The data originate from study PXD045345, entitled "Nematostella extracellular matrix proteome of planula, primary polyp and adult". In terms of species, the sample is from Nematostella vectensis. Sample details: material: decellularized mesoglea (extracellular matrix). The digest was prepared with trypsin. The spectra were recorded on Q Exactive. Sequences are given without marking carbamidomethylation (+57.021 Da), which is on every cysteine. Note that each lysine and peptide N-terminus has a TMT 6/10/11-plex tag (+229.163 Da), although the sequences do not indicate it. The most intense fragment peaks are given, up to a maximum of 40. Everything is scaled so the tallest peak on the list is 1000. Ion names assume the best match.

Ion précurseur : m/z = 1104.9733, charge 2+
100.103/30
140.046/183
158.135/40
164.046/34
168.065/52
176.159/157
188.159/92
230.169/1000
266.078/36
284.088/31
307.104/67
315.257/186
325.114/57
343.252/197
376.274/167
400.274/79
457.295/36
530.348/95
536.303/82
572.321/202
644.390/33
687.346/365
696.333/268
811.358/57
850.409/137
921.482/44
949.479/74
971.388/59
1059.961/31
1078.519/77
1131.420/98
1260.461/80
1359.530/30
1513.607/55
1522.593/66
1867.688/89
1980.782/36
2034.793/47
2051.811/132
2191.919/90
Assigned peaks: 230.169 -> whole tag, 315.257 -> a1, 343.252 -> b1, 376.274 -> y1, 400.274 -> b2, 457.295 -> b3, 536.303 -> y2, 572.321 -> b4, 687.346 -> b5, 696.333 -> y3, 811.358 -> y4, 850.409 -> b6, 921.482 -> a7, 949.479 -> b7, 971.388 -> y5, 1078.519 -> b8, 1131.420 -> y6, 1260.461 -> y7, 1359.530 -> y8, 1513.607 -> b11, 1522.593 -> y9
Possible peptides: {"IGGDDYVECCDCCK": "99%"}
Elemental formula: C83[13C]8H143N21[15N]2O32S4; Error: -1.9 ppm; Matched intensity: 72%; Backbone bonds with an ion: 13 of 13; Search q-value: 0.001; Source protein: Anaphylatoxin-like domain-containing protein (NEMVEDRAFT_v1g202815, A7RVN3); Protein positions: 81-94; Observed mass: 2207.932 Da; Residues the ladder does not order: none